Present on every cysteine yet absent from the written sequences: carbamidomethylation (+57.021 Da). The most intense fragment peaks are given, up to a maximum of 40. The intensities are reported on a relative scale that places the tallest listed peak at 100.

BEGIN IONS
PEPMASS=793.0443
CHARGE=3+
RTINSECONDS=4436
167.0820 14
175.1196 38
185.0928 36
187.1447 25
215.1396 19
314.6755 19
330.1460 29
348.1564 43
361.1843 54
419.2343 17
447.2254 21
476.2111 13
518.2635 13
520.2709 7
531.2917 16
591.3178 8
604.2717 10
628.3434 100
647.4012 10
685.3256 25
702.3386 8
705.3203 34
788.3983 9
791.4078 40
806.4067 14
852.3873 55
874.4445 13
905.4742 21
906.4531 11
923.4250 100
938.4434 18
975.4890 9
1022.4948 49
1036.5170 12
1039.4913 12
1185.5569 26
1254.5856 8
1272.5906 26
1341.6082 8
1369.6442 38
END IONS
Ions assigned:
* 175.12 = y1 +R
* 361.18 = y3 +AD
* 531.29 = y5 +GI
* 628.34 = y6 +P
* 314.68 = y6^2
* 791.41 = y7 +Y
* 938.44 = y8 +M(ox)
* 1039.49 = y9 +T
* 1254.59 = y12 +GGT
* 1341.61 = y13 +S
* 591.32 = b5
* 806.41 = b7 +NT
* 905.47 = b8 +V
* 1036.52 = b9 +M
* 874.44 = y8-64
* 975.49 = y9-64
* 788.40 = b7-18
Match: KDLYANTVMSGGTTM(ox)YPGIADR [99%]
Monoisotopic mass: 2376.1090 Da | Matched intensity: 39% | Cleavages seen: 12 of 21 | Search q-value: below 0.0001 | From protein: Actin, muscle-type A1 (P07836) | Position in protein: 292-313 | Organism: Bombyx mori | Observed mass: 2376.111 Da
Probable co-eluting peptide: ITPSYVAFTQDGER/2 at m/z 792.39, with b2 215.14, y4 476.21, y5 604.27, y6 705.32, y7 852.39, y8 923.43, y9 1022.49, y10 1185.56, y11 1272.59, y12 1369.64

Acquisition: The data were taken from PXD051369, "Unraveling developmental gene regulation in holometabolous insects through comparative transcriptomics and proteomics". The biological source of the sample is Bombyx mori. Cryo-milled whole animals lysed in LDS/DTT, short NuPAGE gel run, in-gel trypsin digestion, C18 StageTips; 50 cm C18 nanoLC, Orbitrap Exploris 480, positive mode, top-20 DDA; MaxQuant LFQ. Experimental condition: material: whole animal; time: pupa, day 3 post-pupation; stage: pupa. The peptides result from digestion with trypsin. Data were collected with HCD fragmentation on Orbitrap Exploris 480.